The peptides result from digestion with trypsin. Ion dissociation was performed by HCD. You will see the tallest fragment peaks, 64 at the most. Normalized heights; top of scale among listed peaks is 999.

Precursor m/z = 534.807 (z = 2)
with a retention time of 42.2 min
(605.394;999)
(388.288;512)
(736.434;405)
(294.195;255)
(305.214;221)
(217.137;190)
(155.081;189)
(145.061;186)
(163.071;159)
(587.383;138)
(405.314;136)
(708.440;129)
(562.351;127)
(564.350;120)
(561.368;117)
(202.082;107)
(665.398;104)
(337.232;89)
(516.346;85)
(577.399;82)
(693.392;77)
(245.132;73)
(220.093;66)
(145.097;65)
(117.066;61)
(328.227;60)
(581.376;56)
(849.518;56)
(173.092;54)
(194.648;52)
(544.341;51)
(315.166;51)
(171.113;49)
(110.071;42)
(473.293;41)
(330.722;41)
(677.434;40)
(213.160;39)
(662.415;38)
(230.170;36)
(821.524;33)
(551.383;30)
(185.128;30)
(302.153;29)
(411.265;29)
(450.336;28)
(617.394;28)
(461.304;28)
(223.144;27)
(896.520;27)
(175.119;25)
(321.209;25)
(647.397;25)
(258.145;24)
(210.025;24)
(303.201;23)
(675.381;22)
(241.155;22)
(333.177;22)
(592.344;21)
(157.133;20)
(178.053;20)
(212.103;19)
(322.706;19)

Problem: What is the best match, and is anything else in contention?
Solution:
- ATK(tmtpro)MLGSG (almost certain, 98%)

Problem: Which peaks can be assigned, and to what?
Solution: y2 at 163.071, y3 at 220.093, y4 at 333.177, y6 at 896.520, b2 at 173.092, b3 at 605.394, b4 at 736.434, b5 at 849.518, y2-H2O at 145.061, y3-H2O at 202.082, y4-H2O at 315.166, b2-H2O at 155.081, b3-H2O at 587.383, a2 at 145.097, a3 at 577.399, a4 at 708.440, a5 at 821.524, int LG at 171.113, int ML-CO at 217.137, int ML at 245.132, int LGS at 258.145, int MLG at 302.153, int K(tmtpro)M at 564.350, int TK(tmtpro)M at 665.398, int K(tmtpro)ML at 677.434, tag ion at 305.214

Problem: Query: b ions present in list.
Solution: b2, b3, b4 and b5.

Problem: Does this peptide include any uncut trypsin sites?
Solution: 1 missed: after K3.